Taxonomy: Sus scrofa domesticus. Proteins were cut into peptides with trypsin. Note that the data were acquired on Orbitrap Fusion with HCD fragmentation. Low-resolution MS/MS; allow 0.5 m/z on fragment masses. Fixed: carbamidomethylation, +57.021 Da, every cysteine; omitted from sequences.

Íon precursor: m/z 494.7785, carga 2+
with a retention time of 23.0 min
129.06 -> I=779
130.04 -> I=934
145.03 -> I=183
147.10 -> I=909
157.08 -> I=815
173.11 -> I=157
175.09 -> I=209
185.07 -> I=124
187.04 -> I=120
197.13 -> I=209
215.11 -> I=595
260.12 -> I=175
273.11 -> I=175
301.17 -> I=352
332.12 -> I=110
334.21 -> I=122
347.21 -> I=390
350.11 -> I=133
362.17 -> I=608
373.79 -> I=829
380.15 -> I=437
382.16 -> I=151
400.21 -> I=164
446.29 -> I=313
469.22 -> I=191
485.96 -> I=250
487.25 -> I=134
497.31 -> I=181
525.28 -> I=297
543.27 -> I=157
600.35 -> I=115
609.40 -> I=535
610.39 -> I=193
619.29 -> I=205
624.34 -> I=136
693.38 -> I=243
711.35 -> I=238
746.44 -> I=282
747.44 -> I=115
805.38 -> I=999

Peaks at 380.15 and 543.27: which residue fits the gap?
Subtraction gives 163.12, which matches the residue mass of tyrosine (Y) (163.06).

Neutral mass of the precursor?
It is 987.542 Da, since (m/z − 1.00728) × 2 gives that value.

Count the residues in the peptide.
It contains 8 residues.

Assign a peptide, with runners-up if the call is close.
ELHYVSLK [firm]

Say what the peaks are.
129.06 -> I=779 y1-H2O+
130.04 -> I=934 y1-NH3+
145.03 -> I=183 ?
147.10 -> I=909 y1+
157.08 -> I=815 ?
173.11 -> I=157 ?
175.09 -> I=209 ?
185.07 -> I=124 ?
187.04 -> I=120 ?
197.13 -> I=209 ?
215.11 -> I=595 a2+
260.12 -> I=175 y2+
273.11 -> I=175 ?
301.17 -> I=352 ?
332.12 -> I=110 ?
334.21 -> I=122 ?
347.21 -> I=390 y3+
350.11 -> I=133 ?
362.17 -> I=608 b3-H2O+
373.79 -> I=829 y6++
380.15 -> I=437 b3+
382.16 -> I=151 ?
400.21 -> I=164 ?
446.29 -> I=313 y4+
469.22 -> I=191 ?
485.96 -> I=250 parent-H2O++
487.25 -> I=134 ?
497.31 -> I=181 ?
525.28 -> I=297 b4-H2O+
543.27 -> I=157 b4+
600.35 -> I=115 ?
609.40 -> I=535 y5+
610.39 -> I=193 y5+ isotope
619.29 -> I=205 ?
624.34 -> I=136 b5-H2O+
693.38 -> I=243 ?
711.35 -> I=238 b6-H2O+
746.44 -> I=282 y6+
747.44 -> I=115 y6+ isotope
805.38 -> I=999 ?

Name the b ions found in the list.
b3 and b4.

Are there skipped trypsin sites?
Missed sites: 0.

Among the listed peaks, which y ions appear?
y1, y2, y3, y4, y5 and y6.